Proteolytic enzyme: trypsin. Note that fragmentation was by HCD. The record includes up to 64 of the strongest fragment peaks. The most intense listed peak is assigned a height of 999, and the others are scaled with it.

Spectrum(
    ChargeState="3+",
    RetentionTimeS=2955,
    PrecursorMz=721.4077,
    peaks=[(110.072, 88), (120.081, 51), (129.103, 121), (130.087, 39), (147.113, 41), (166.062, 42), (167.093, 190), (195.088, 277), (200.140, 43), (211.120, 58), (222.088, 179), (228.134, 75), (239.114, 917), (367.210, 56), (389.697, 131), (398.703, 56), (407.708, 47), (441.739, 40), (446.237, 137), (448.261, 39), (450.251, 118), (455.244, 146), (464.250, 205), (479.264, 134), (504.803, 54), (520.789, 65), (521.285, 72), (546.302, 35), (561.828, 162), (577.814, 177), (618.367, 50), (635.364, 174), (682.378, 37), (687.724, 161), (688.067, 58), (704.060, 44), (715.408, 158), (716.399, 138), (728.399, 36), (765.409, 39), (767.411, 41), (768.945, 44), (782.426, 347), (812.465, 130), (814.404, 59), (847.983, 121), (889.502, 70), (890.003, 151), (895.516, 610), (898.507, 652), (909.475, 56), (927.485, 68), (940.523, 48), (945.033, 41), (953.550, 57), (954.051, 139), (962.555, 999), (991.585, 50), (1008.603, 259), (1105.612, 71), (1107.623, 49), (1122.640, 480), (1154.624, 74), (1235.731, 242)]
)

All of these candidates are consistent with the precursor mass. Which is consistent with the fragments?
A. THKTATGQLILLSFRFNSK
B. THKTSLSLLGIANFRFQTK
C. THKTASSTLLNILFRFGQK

THKTASSTLLNILFRFGQK (C). Matching the b and y ions to the spectrum gives 7 for A, 6 for B and 26 for C.

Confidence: near certain
Identified fragments: 147.11 y1, 479.26 y4, 635.36 y5, 782.43 y6, 895.52 y7, 448.26 y7²⁺, 1008.60 y8, 504.80 y8²⁺, 1122.64 y9, 561.83 y9²⁺, 1235.73 y10, 618.37 y10²⁺, 768.95 y13²⁺, 812.47 y14²⁺, 847.98 y15²⁺, 898.51 y16²⁺, 962.56 y17²⁺, 687.72 y18³⁺, 239.11 b2, 367.21 b3, 814.40 b8, 407.71 b8²⁺, 927.49 b9, 464.25 b9²⁺, 520.79 b10²⁺, 1154.62 b11, 577.81 b11²⁺, 129.10 y1-H2O, 130.09 y1-NH3, 765.41 y6-NH3, 991.59 y8-NH3, 1105.61 y9-NH3, 889.50 y16-H2O²⁺, 890.00 y16-NH3²⁺, 953.55 y17-H2O²⁺, 954.05 y17-NH3²⁺, 450.25 b4-H2O, 521.29 b5-H2O, 398.70 b8-H2O²⁺, 909.48 b9-H2O, 455.24 b9-H2O²⁺, 682.38 b13-NH3²⁺, 211.12 a2, 715.41 precursor-H2O³⁺, 200.14 LN-CO internal, 228.13 LN internal, 110.07 H immonium, 120.08 F immonium